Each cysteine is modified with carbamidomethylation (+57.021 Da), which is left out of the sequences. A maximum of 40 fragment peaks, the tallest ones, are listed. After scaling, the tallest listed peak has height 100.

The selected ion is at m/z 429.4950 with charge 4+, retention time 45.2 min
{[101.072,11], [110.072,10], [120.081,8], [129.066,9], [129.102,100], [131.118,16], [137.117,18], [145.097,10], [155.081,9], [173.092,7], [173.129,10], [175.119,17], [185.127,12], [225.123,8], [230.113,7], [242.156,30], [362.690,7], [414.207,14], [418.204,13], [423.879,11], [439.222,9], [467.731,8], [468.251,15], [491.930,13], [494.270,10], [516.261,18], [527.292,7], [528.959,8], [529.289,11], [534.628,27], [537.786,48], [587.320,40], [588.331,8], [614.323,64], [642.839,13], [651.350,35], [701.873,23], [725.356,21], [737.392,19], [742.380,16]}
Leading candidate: LKATQVSKGIRDNER
Match confidence: 99%
Not ruled out: n/a
Modifications: none
Chemical formula: C71H127N25O24
Monoisotopic mass: 1713.9486 Da
Matched intensity: 38%
From protein: Gelsolin (GSN, P06396)
Residues: 238-252
Organism: Homo sapiens
Fragment matches:
537.786,y9^2
587.320,y10^2
651.350,y11^2
534.628,y14^3
701.873,y12^2
737.392,y13^2
175.119,y1
468.251,y12^3
491.930,y13^3
642.839,y11-NH3^2
418.204,y3
101.072,Q immonium
494.270,y8^2

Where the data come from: The sample under study is from Homo sapiens. Experimental condition: material: FFPE prostate tissue; extract: whole cell protein extract; method: super-SILAC spike-in, SAX fractionation, Q Exactive. The digest was prepared with trypsin. The experiment used HCD for fragmentation.